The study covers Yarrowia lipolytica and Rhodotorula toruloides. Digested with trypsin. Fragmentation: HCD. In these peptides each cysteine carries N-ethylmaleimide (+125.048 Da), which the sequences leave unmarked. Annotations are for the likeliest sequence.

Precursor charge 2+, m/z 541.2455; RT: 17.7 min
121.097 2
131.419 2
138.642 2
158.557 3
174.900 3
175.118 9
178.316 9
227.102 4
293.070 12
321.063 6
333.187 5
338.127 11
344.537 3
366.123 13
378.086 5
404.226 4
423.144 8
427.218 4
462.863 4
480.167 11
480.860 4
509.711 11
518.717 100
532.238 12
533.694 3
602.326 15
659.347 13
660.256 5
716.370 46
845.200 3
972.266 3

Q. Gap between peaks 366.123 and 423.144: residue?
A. The peaks are 57.021 apart, matching glycine (G) with residue mass 57.021.

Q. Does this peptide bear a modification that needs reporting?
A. No, there is none to report.

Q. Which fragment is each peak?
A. y8+ at 716.370, y6+ at 602.326, b2+ at 366.123, y7+ at 659.347, parent-H2O++ at 532.238, a2+ at 338.127, b4+ at 480.167, y1+ at 175.118, b3+ at 423.144, y3+ at 333.187, b6-H2O+ at 660.256, y4+ at 404.226, y9++ at 427.218

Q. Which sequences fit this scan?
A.
1. CHGGPTASAR | very high, 99%

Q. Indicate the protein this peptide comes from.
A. Peptidase S9 prolyl oligopeptidase active site domain protein (Rt10032_c20g6304, A0A511KPJ1, Rhodotorula toruloides), residues 443 to 452; it is shared, with other genes numbering 2.